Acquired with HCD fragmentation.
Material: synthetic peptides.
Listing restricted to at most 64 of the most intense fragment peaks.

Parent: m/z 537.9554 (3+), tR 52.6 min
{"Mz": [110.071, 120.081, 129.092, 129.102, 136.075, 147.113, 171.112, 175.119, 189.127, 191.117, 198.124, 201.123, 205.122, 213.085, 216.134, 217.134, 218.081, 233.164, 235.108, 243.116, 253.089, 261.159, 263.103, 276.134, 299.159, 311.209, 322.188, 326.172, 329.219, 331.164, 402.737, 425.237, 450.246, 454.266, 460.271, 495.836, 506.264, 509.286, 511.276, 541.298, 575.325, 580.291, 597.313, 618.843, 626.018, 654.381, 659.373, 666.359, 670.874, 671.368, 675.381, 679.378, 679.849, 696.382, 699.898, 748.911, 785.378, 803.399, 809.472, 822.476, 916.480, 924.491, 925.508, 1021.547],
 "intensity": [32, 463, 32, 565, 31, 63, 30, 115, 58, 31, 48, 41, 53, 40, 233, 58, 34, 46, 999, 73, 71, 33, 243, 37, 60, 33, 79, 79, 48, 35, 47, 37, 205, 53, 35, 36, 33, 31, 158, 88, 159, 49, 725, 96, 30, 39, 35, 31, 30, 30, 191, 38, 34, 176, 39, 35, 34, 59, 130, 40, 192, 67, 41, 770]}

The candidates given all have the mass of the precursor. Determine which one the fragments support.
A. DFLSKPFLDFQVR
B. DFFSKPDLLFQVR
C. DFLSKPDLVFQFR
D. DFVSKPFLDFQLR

The answer is C.

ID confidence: secure, 99%
What each peak is:
mz,ion
120.081,immonium F
175.119,y1
198.124,int. SK-H2O
201.123,int. LS
213.085,int. PD
216.134,int. SK
233.164,int. FL-CO
235.108,a2
261.159,int. FL
263.103,b2
276.134,int. FQ
299.159,y4^2
311.209,int. LSK-H2O
322.188,y2
326.172,int. PDL
329.219,int. LSK
425.237,int. PDLV
450.246,y3
454.266,int. KPDL
511.276,y8^2
575.325,y9^2
580.291,y4-NH3
597.313,y4
618.843,y10^2
675.381,y11^2
696.382,y5
748.911,y12^2
785.378,b7-H2O
803.399,b7
809.472,y6
916.480,b8
924.491,y7
1021.547,y8